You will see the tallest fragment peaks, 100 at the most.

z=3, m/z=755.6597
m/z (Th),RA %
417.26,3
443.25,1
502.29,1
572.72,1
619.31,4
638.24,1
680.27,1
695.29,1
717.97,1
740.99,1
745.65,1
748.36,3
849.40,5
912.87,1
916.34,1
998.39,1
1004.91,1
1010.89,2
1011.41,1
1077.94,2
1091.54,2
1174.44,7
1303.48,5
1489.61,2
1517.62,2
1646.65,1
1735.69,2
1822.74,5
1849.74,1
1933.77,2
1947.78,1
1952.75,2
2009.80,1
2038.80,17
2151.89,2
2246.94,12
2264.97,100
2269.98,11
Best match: LLSESPFSC[Carbamidomethyl]DELTESDNKR with a calcium ion in place of two protons (+37.947 Da) (unlocalised), 90%
Precursor neutral mass: 2263.957 Da
Identified fragments: 417.26 y3, 619.31 y5, 748.36 y6, 849.40 y7, 1091.54 y9, 1735.69 y14, 1822.74 y15, 2038.80 y17, 680.27 y17³⁺, 2151.89 y18, 443.25 b4, 1174.44 b10, 1303.48 b11, 1517.62 b13, 1646.65 b14, 1933.77 y16-H2O, 1010.89 y17-H2O²⁺, 1489.61 a13, 2264.97 prec

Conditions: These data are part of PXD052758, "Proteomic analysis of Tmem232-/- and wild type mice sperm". The sample originates from Mus musculus. Recorded for this sample: material: sperm from caudal epididymis; time: 8 weeks old; multiplexed genotypes: Tmem232 knockout and wild type. Protein digestion was performed with trypsin. For these measurements the instrument was timsTOF Pro. Fragments with a clear isotope pattern were recalculated as singly charged ions.